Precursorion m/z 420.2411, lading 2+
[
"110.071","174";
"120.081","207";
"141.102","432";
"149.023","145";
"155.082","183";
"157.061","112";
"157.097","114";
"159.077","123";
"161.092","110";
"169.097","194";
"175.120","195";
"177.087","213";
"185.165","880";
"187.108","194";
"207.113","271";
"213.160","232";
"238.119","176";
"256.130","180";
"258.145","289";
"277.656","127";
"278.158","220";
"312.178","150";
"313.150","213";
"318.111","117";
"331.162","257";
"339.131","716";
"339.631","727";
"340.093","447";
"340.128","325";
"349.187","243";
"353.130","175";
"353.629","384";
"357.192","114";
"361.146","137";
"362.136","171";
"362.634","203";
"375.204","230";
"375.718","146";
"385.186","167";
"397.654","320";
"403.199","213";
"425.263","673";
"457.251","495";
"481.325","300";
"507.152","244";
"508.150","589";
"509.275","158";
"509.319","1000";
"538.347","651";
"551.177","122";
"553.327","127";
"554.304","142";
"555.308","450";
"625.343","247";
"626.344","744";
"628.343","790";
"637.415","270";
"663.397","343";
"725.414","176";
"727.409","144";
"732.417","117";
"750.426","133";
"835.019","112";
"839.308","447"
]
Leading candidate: APRALPGSA
P(correct): 0.95
Alternative assignments: nothing close
Mass error: +1.8 ppm | Matched intensity: 19% | Backbone bonds with an ion: 4 of 8 | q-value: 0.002 | Protein: RELT-like protein 1 (RELL1, Q8IUW5) | Residues: 2-10 | Measured neutral mass: 838.468 Da
Identified fragments:
[
"110.071","174" unassigned;
"120.081","207" unassigned;
"141.102","432" a2;
"149.023","145" unassigned;
"155.082","183" unassigned;
"157.061","112" unassigned;
"157.097","114" unassigned;
"159.077","123" y2-H2O;
"161.092","110" unassigned;
"169.097","194" b2;
"175.120","195" unassigned;
"177.087","213" y2;
"185.165","880" unassigned;
"187.108","194" unassigned;
"207.113","271" unassigned;
"213.160","232" unassigned;
"238.119","176" unassigned;
"256.130","180" unassigned;
"258.145","289" unassigned;
"277.656","127" unassigned;
"278.158","220" unassigned;
"312.178","150" unassigned;
"313.150","213" y4-H2O;
"318.111","117" unassigned;
"331.162","257" y4;
"339.131","716" unassigned;
"339.631","727" unassigned;
"340.093","447" unassigned;
"340.128","325" unassigned;
"349.187","243" unassigned;
"353.130","175" unassigned;
"353.629","384" unassigned;
"357.192","114" unassigned;
"361.146","137" unassigned;
"362.136","171" unassigned;
"362.634","203" unassigned;
"375.204","230" unassigned;
"375.718","146" b8++;
"385.186","167" unassigned;
"397.654","320" unassigned;
"403.199","213" unassigned;
"425.263","673" unassigned;
"457.251","495" unassigned;
"481.325","300" a5;
"507.152","244" unassigned;
"508.150","589" unassigned;
"509.275","158" unassigned;
"509.319","1000" b5;
"538.347","651" unassigned;
"551.177","122" unassigned;
"553.327","127" unassigned;
"554.304","142" unassigned;
"555.308","450" unassigned;
"625.343","247" unassigned;
"626.344","744" unassigned;
"628.343","790" unassigned;
"637.415","270" unassigned;
"663.397","343" b7;
"725.414","176" unassigned;
"727.409","144" unassigned;
"732.417","117" b8-H2O;
"750.426","133" b8;
"835.019","112" unassigned;
"839.308","447" unassigned
]

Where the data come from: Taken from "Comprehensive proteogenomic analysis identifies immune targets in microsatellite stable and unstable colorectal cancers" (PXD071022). Origin (species): Homo sapiens. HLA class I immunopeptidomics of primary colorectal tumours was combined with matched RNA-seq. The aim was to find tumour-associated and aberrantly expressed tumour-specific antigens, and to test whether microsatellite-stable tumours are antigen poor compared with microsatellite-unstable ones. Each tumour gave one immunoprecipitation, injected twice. Recorded for this sample: material: primary tumor tissue (colon); clinical group: colorectal adenocarcinoma; extract: HLA class I peptides (W6/32 immunoprecipitation). These peptides were analyzed without prior protease digestion. Spectrometer: Orbitrap Ascend.